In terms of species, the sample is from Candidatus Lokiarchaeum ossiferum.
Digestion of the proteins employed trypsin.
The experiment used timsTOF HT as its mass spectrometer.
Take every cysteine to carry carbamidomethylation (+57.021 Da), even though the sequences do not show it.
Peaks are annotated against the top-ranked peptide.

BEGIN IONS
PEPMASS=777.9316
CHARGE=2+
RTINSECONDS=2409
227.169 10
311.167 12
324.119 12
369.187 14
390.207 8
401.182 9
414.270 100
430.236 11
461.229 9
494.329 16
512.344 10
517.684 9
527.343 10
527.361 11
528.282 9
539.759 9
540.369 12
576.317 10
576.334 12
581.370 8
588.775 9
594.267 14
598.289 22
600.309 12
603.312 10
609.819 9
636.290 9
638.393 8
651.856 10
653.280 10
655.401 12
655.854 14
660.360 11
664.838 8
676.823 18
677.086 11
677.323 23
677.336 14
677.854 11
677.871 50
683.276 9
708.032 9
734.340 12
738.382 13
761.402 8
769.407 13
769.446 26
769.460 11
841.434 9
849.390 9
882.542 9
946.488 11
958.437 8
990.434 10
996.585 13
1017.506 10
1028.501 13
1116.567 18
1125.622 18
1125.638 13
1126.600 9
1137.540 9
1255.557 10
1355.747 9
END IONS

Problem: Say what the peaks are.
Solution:
414.270,y4+
527.361,y5+
655.401,y6+
769.460,y7+
882.542,y8+
996.585,y9+
1125.622,y10+
677.871,y12++
430.236,b4+
1028.501,b9+
638.393,y6-NH3+
769.407,p-NH3++

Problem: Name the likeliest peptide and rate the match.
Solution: TVTQENLNQLPGIK 99%

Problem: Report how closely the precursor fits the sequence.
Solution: Taking 777.9279 as the calculated m/z, the error equals +4.7 ppm.

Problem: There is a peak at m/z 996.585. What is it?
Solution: The m/z 996.585 peak is y9+, meaning the last 9 residues (NLNQLPGIK), charge 1+.